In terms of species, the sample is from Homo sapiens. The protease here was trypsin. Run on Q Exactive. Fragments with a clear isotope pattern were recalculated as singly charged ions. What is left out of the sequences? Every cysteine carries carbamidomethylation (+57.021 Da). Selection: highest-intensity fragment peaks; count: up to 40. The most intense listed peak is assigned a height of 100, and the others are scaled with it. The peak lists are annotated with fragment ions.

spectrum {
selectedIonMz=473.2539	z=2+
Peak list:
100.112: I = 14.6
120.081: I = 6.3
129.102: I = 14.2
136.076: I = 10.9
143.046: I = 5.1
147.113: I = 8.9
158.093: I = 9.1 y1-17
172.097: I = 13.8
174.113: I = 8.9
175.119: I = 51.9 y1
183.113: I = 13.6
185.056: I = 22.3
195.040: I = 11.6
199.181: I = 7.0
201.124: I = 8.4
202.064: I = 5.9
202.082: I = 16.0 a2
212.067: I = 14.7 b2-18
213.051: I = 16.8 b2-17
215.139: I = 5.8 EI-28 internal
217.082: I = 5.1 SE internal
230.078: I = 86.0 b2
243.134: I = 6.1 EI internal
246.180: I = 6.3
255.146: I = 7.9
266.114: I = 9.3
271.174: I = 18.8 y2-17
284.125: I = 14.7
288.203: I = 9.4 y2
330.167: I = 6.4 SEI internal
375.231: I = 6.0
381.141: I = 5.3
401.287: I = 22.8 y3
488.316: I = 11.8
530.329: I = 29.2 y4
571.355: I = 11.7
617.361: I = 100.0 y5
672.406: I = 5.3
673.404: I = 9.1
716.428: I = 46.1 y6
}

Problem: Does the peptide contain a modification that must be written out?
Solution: No modifications to list.

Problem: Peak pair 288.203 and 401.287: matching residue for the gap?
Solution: The spacing of 113.084 matches leucine or isoleucine (L/I), whose residue mass is 113.084.

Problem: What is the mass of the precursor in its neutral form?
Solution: A neutral mass of 944.493 Da follows from (m/z − 1.00728) × 2.

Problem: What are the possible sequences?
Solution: DNVSEILR [99%]

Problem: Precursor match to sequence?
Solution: Error in ppm: +0.6 (calculated m/z 473.2536).

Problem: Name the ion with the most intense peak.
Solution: The peak at m/z 617.361 is y5: the last 5 residues (SEILR), charge 1+.